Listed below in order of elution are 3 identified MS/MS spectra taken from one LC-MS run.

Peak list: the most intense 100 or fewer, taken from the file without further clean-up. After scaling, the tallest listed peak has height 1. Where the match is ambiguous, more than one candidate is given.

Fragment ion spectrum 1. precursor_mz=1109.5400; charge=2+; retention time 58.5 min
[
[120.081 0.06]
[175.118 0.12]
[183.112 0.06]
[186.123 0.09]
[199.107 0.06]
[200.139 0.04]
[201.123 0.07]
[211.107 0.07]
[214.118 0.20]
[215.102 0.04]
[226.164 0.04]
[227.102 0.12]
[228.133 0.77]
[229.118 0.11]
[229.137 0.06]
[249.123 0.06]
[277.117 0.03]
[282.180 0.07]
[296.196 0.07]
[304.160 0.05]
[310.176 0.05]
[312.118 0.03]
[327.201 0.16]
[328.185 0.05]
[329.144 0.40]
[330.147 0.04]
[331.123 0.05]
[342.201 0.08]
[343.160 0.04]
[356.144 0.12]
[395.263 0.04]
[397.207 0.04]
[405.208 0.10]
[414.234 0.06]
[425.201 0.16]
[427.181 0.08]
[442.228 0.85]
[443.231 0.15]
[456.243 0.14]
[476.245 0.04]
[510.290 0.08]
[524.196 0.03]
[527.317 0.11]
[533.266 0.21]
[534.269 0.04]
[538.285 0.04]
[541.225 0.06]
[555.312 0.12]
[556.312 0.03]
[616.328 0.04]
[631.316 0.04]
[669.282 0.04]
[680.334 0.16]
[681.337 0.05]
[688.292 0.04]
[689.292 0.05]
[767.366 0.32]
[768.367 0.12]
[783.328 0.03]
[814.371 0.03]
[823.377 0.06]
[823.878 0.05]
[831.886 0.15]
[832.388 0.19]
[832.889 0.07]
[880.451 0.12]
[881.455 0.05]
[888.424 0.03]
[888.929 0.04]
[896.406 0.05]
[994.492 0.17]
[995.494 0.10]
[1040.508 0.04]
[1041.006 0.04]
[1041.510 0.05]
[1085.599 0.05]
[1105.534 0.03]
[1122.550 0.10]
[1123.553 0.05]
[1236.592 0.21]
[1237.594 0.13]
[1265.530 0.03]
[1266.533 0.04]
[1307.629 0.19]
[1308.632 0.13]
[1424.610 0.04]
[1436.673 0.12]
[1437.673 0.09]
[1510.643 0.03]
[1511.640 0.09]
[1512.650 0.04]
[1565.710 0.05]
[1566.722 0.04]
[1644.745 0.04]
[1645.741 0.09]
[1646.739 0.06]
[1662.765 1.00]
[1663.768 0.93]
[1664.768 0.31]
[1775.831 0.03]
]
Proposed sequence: INVDIPEEANQNLSFGATER as its M+1 isotope - 90%
Protein match: Leucine-rich repeat-containing protein 40 (LRRC40, Q9H9A6)
Peak assignments: 120.081 is Imm-F, 175.118 is y_1+, 183.112 is int LS-H2O, 186.123 is int NV-CO, 199.107 is int PE-CO, 200.139 is a_2+, 201.123 is int LS, 211.107 is b_2-NH3+, 214.118 is int NV, 215.102 is int VD, 227.102 is int PE, 228.133 is b_2+, 229.118 is int DI, 229.137 is b_2+ iso1, 304.160 is y_2+, 310.176 is b_3-NH3+, 327.201 is b_3+, 328.185 is int VDI, 329.144 is int NVD, 330.147 is int NVD iso1, 356.144 is int PEE, 405.208 is y_3+, 414.234 is a_4+, 425.201 is b_4-NH3+, 427.181 is int PEEA, 442.228 is b_4+, 443.231 is b_4+ iso1, 476.245 is y_4+, 527.317 is a_5+, 533.266 is y_5+, 534.269 is y_5+ iso1, 538.285 is b_5-NH3+, 541.225 is int PEEAN, 555.312 is b_5+, 556.312 is b_5+ iso1, 669.282 is int PEEANQ, 680.334 is y_6+, 681.337 is y_6+ iso1, 767.366 is y_7+, 768.367 is y_7+ iso1, 823.377 is y_15-NH3++, 823.878 is y_15-NH3++ iso1, 831.886 is y_15++, 832.388 is y_15++ iso1, 832.889 is y_15++ iso2, 880.451 is y_8+, 881.455 is y_8+ iso1, 888.424 is y_16++, 888.929 is y_16++ iso1, 994.492 is y_9+, 995.494 is y_9+ iso1, 1122.550 is y_10+, 1123.553 is y_10+ iso1, 1236.592 is y_11+, 1237.594 is y_11+ iso1, 1307.629 is y_12+, 1308.632 is y_12+ iso1, 1436.673 is y_13+, 1437.673 is y_13+ iso1, 1565.710 is y_14+, 1566.722 is y_14+ iso1, 1644.745 is y_15-H2O+, 1645.741 is y_15-NH3+, 1646.739 is y_15-NH3+ iso1, 1662.765 is y_15+, 1663.768 is y_15+ iso1, 1664.768 is y_15+ iso2

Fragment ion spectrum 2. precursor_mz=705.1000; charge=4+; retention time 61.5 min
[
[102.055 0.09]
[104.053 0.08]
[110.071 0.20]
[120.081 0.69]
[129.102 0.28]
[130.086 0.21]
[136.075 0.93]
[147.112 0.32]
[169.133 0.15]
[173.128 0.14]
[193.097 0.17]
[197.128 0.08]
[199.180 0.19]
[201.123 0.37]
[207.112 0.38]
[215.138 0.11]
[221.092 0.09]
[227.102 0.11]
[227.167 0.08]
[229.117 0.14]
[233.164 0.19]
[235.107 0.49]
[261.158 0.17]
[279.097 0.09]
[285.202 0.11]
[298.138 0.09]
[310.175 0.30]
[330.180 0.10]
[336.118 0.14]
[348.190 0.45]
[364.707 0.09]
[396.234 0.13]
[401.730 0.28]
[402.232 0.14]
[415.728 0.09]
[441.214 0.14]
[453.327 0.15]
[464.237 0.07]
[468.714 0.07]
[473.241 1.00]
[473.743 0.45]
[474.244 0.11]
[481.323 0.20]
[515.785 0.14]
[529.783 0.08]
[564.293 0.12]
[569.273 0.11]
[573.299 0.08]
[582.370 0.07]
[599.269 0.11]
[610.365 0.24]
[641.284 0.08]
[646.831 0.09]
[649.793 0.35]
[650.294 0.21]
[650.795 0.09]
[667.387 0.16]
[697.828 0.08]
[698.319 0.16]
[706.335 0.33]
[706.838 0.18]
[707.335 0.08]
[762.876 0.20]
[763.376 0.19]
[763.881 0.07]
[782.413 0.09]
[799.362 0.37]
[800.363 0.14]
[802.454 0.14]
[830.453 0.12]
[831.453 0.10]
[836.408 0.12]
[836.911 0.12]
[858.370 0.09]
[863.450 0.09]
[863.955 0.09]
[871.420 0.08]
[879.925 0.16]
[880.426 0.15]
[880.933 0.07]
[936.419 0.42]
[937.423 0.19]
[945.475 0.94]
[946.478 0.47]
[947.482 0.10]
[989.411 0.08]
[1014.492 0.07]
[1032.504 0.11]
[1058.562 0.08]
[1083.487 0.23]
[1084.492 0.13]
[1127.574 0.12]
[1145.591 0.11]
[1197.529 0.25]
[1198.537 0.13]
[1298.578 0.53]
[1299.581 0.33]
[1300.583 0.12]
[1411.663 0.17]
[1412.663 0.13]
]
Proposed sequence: RKPVEGYDISFLITNFHTEQMYK as its M+1 isotope - 90%
Protein match: Actin-related protein 2/3 complex subunit 4 (ARPC4, P59998)
Peak assignments: 102.055 is Imm-E, 104.053 is Imm-M, 110.071 is Imm-H, 120.081 is Imm-F, 129.102 is y_1-H2O+, 130.086 is y_1-NH3+, 136.075 is Imm-Y, 147.112 is y_1+, 169.133 is int PV-CO, 173.128 is int IS-CO, 193.097 is int GY-CO, 197.128 is int PV, 201.123 is int IS, 207.112 is int SF-CO, 215.138 is int IT, 221.092 is int GY, 229.117 is int VE, 233.164 is int FL-CO, 235.107 is int SF, 261.158 is int FL, 279.097 is int YD, 285.202 is b_2+, 310.175 is y_2+, 330.180 is int ISF-H2O, 336.118 is int GYD, 348.190 is int ISF, 415.728 is b_7++, 441.214 is y_3+, 453.327 is a_4+, 464.237 is b_8-H2O++, 468.714 is y_7++, 473.241 is b_8++, 473.743 is b_8++ iso1, 474.244 is b_8++ iso2, 481.323 is b_4+, 529.783 is b_9++, 564.293 is b_10-H2O++, 569.273 is y_4+, 573.299 is b_10++, 582.370 is a_5+, 599.269 is y_9++, 610.365 is b_5+, 641.284 is y_10-NH3++, 646.831 is b_11++, 649.793 is y_10++, 650.294 is y_10++ iso1, 650.795 is y_10++ iso2, 667.387 is b_6+, 697.828 is y_11-NH3++, 698.319 is y_5+, 762.876 is y_12++, 763.376 is y_12++ iso1, 763.881 is y_12++ iso2, 799.362 is y_6+, 800.363 is y_6+ iso1, 802.454 is a_7+, 830.453 is b_7+, 831.453 is b_7+ iso1, 836.408 is y_13++, 836.911 is y_13++ iso1, 871.420 is y_14-NH3++, 879.925 is y_14++, 880.426 is y_14++ iso1, 880.933 is y_14++ iso2, 936.419 is y_7+, 937.423 is y_7+ iso1, 945.475 is b_8+, 946.478 is b_8+ iso1, 947.482 is b_8+ iso2, 1058.562 is b_9+, 1083.487 is y_8+, 1084.492 is y_8+ iso1, 1127.574 is b_10-H2O+, 1145.591 is b_10+, 1197.529 is y_9+, 1198.537 is y_9+ iso1, 1298.578 is y_10+, 1299.581 is y_10+ iso1, 1300.583 is y_10+ iso2, 1411.663 is y_11+, 1412.663 is y_11+ iso1

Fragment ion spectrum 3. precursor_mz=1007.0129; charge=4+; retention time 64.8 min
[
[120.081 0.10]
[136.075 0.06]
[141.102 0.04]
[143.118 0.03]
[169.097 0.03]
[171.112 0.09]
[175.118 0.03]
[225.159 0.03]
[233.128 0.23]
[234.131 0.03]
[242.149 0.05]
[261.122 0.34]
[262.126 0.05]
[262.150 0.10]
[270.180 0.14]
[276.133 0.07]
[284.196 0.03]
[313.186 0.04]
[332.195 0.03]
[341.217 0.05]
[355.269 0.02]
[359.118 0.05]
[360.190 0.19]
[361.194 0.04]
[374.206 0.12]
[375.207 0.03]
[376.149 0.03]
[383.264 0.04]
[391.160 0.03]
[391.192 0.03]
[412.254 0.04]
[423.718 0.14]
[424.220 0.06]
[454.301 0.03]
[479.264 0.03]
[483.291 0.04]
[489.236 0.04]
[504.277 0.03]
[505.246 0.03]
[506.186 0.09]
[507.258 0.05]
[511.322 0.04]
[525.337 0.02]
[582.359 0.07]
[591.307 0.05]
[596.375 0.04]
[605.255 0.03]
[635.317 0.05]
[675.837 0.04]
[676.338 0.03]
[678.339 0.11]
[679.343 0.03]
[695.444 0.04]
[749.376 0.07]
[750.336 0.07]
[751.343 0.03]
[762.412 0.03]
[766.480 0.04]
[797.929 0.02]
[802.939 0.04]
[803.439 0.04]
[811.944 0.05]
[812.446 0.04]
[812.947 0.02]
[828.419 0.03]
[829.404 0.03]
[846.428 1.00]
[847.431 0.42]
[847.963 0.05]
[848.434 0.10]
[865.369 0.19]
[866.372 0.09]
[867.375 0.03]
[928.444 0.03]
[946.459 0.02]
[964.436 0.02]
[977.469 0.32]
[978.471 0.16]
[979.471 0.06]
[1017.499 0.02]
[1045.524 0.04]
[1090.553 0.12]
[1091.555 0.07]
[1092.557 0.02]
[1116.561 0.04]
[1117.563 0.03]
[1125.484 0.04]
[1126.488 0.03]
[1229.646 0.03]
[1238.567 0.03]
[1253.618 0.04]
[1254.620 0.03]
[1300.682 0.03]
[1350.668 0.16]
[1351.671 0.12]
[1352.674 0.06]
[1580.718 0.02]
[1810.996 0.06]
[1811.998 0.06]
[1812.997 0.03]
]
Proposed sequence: VAVLQALASTVNRDTTAVPYVFQDDPYLMPASSLESR - 99%
Protein match: Small ribosomal subunit protein mS39 (PTCD3, Q96EY7)
Peak assignments: 120.081 is Imm-F, 136.075 is Imm-Y, 141.102 is int PA-CO, 143.118 is a_2+, 169.097 is int PA, 171.112 is b_2+, 175.118 is y_1+, 233.128 is int PY-CO, 234.131 is int PY-CO iso1, 242.149 is int LQ, 261.122 is int PY, 262.126 is int PY iso1, 262.150 is y_2+, 270.180 is b_3+, 276.133 is int FQ, 284.196 is int AVL, 313.186 is int LQA, 341.217 is int VLQ, 355.269 is a_4+, 359.118 is int QDD, 360.190 is int VPY, 361.194 is int VPY iso1, 374.206 is int PYL, 375.207 is int PYL iso1, 376.149 is int DPY, 383.264 is b_4+, 391.160 is int FQD, 391.192 is y_3+, 412.254 is int AVLQ, 423.718 is y_8++, 424.220 is y_8++ iso1, 489.236 is y_9++, 504.277 is y_4+, 505.246 is int PYLM, 506.186 is int FQDD, 507.258 is int PYVF, 511.322 is b_5+, 582.359 is b_6+, 591.307 is y_5+, 635.317 is int PYVFQ, 675.837 is y_12++, 676.338 is y_12++ iso1, 678.339 is y_6+, 679.343 is y_6+ iso1, 695.444 is b_7+, 749.376 is y_7+, 766.480 is b_8+, 811.944 is b_16-H2O++, 812.446 is b_16-H2O++ iso1, 812.947 is b_16-H2O++ iso2, 828.419 is y_8-H2O+, 829.404 is y_8-NH3+, 846.428 is y_8+, 847.431 is y_8+ iso1, 848.434 is y_8+ iso2, 977.469 is y_9+, 978.471 is y_9+ iso1, 979.471 is y_9+ iso2, 1090.553 is y_10+, 1091.555 is y_10+ iso1, 1092.557 is y_10+ iso2, 1253.618 is y_11+, 1254.620 is y_11+ iso1, 1350.668 is y_12+, 1351.671 is y_12+ iso1, 1352.674 is y_12+ iso2, 1580.718 is y_14+, 1810.996 is b_18+, 1811.998 is b_18+ iso1, 1812.997 is b_18+ iso2

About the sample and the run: In terms of species, the sample is from Homo sapiens. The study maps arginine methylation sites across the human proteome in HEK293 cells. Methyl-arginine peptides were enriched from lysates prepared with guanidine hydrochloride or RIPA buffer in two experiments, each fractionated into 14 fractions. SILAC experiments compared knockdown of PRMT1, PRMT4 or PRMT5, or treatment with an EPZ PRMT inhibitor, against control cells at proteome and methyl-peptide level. Sample details: strain: HEK293; material: cells; extract: total proteome; method: SILAC labelling; fraction: 06. Protease used: trypsin. Peptides were fragmented with HCD.